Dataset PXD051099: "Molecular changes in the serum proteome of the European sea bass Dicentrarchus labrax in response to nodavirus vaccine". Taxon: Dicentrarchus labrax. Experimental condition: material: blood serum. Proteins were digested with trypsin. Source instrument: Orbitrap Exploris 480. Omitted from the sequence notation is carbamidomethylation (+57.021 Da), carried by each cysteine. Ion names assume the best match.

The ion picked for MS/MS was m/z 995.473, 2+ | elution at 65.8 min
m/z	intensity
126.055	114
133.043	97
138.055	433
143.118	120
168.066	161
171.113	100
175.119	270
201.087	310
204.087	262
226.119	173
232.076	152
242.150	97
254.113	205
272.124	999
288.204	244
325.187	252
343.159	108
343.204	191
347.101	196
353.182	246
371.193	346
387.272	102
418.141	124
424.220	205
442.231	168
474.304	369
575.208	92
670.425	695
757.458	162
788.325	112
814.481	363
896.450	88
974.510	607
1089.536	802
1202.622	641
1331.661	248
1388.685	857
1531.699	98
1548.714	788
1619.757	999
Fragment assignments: b3 272.12; y15 1619.76; y13 1388.69; y10 1089.54; y14 1548.71; y6 670.43; y11 1202.62; y9 974.51; y4 474.30; y8 814.48; b4 371.19; b2 201.09; y1 175.12; y12 1331.66; b4-H2O 353.18; y2 288.20; b3-H2O 254.11; b5-H2O 424.22; internal CGE 347.10; b5 442.23; y7 757.46; internal AC 232.08; internal ACGE 418.14; internal AV-CO 143.12; b8 788.33; y3 387.27; internal AV 171.11; y14-NH3 1531.70; internal AAV 242.15; immonium C(cam) 133.04
Sequences that fit:
* EAAVACGELDCGSPVSVLR (99%)
PTMs: only the fixed ones
Intensity explained: 85%
Cleavages seen: 16 of 18
Source protein: SRCR domain-containing protein (A0A8C4DVX8)
Protein positions: 199-217
Organism: Dicentrarchus labrax
Precursor neutral mass: 1988.931 Da
Order not shown by the fragments: E1-A2, P14-V15